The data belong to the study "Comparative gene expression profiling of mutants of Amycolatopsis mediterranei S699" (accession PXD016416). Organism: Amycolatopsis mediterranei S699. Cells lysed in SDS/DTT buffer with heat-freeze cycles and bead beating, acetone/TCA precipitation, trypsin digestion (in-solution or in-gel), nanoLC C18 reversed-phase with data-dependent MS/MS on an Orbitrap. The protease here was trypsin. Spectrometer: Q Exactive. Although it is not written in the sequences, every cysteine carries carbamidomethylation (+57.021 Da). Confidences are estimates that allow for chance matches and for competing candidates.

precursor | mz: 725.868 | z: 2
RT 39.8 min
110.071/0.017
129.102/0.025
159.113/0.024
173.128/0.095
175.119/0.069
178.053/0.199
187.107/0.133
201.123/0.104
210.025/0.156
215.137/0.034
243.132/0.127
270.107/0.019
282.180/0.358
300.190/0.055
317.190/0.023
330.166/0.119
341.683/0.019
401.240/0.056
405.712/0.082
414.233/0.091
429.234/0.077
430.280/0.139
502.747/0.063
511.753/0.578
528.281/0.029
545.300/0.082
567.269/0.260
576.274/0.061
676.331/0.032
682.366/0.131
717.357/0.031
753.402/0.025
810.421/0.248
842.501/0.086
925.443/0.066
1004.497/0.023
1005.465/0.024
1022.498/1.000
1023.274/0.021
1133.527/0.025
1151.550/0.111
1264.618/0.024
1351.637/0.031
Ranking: {"VSIEPDGAHDLAAR": "99%"}
Chemical formula: C61H99N19O22
Cleavages seen: 12 of 13
Organism: Amycolatopsis mediterranei
Precursor neutral mass: 1449.721 Da
Residues whose order the peaks leave open: none
Fragment annotation:
ion	m/z
y1	175.12
y3	317.19
y4	430.28
y5	545.30
y6	682.37
y7	753.40
y8	810.42
y8^2	405.71
y9	925.44
y10	1022.50
y10^2	511.75
y11	1151.55
y11^2	576.27
y12	1264.62
y13	1351.64
y13^2	676.33
b2	187.11
b3	300.19
b4	429.23
y5-NH3	528.28
y10-H2O	1004.50
y10-NH3	1005.47
y10-H2O^2	502.75
y11-H2O	1133.53
y11-H2O^2	567.27
b3-H2O	282.18
a2	159.11
a4	401.24
precursor-NH3^2	717.36
internal-SI-CO	173.13
internal-SI	201.12
internal-IE-CO	215.14
internal-IE	243.13
internal-PDG	270.11
internal-SIE	330.17
imm H	110.07